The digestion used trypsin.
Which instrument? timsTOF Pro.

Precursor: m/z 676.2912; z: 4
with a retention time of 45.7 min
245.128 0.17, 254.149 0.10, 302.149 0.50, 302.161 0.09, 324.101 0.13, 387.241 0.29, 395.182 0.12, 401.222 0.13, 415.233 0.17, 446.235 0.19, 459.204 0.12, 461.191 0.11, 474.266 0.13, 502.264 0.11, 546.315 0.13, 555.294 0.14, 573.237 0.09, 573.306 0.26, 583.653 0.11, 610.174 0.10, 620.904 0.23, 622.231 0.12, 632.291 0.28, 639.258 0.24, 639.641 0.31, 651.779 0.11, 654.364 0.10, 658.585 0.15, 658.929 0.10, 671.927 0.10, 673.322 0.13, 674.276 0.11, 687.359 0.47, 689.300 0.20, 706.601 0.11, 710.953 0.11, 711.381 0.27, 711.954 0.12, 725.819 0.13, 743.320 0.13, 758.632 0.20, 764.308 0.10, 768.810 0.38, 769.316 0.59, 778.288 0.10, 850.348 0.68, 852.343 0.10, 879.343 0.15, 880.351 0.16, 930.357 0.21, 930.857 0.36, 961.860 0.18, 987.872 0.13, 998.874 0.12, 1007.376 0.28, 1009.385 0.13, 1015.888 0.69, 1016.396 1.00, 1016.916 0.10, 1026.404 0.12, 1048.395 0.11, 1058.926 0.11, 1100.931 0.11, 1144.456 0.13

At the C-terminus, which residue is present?
Lysine (K)

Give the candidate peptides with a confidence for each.
GPFISAVGNC[Carbamidomethyl]YC[Carbamidomethyl]VNHFTC[Carbamidomethyl]SHC[Carbamidomethyl]SK - 0.99

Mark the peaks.
y(6) at 778.29; y(7) at 879.34; y(8) at 1026.40; y(10)^2 at 639.26; y(12)^2 at 768.81; y(13)^2 at 850.35; y(14)^2 at 930.36; y(15)^3 at 658.59; y(16)^2 at 1015.89; y(18)^2 at 1100.93; y(19)^2 at 1144.46; b(3) at 302.15; b(4) at 415.23; b(5) at 502.26; b(6) at 573.31; y(8)-NH3 at 1009.39; y(9)-H2O^2 at 573.24; y(16)-NH3^2 at 1007.38; b(6)-H2O at 555.29; b(7)-H2O at 654.36; b(8)-H2O at 711.38; a(4) at 387.24; y(12)^2 13C at 769.32; y(7) 13C at 880.35; y(14)^2 13C at 930.86; y(16)^2 13C at 1016.40

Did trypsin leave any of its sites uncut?
None present.

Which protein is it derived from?
PDZ and LIM domain protein Zasp (XAT740_LOCUS19635, A0A814QXI7, Adineta ricciae), residues 292 to 314; it is shared, with other genes numbering 2.